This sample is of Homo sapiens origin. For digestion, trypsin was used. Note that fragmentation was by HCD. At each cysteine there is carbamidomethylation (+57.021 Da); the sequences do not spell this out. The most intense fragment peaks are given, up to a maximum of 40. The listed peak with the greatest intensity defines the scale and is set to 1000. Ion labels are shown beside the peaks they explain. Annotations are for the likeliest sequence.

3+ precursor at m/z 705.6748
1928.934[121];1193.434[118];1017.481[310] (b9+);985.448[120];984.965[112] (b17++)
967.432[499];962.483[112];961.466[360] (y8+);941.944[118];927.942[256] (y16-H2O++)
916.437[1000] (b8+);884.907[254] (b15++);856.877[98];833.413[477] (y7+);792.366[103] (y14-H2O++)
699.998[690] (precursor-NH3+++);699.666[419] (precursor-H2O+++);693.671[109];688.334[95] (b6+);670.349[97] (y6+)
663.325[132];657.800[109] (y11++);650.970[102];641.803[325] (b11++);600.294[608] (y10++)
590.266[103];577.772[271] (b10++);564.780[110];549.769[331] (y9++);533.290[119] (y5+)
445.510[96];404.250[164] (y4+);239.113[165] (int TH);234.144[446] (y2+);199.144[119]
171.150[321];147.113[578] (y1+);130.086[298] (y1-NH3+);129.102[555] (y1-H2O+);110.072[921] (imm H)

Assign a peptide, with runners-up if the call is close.
ELRDSSIDTHQYHEGLSK, 99%

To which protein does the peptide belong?
Putative Polycomb group protein ASXL2 (ASXL2, Q76L83), residues 1043 to 1060.

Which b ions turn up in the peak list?
b6, b8, b9, b10, b11, b15 and b17.